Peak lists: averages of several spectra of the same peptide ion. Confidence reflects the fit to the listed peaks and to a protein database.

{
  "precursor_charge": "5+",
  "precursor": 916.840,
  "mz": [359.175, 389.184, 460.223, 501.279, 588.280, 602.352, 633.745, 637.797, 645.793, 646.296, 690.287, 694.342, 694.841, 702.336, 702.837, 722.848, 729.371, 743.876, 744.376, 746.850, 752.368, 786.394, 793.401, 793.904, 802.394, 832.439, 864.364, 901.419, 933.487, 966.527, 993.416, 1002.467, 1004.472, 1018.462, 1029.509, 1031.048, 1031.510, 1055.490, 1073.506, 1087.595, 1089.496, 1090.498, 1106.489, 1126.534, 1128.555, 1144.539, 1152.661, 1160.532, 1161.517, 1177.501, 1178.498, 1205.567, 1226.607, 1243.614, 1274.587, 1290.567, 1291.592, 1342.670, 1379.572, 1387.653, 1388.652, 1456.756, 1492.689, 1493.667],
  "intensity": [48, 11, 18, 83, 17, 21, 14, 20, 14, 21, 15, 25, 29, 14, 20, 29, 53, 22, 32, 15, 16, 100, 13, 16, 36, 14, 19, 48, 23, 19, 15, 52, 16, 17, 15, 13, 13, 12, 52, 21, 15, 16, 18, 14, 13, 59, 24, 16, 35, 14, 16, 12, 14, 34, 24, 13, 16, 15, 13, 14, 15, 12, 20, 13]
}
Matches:
1) SAMVLEDLIGQFLYGSKGDDNKNSGDAPAAAPGNNETTEPVGTTK, probability 0.60
2) another sequence or form, probability 0.40
What each peak is:
y6+: 602.352
y8+: 832.439
y9+: 933.487
y12++: 645.793
y14++: 722.848
y16++: 793.904
b4+: 389.184
b10+: 1029.509
b19-NH3++: 1004.472
y12++ M+1: 646.296

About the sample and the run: Species sampled: Escherichia coli. Fragmentation | HCD.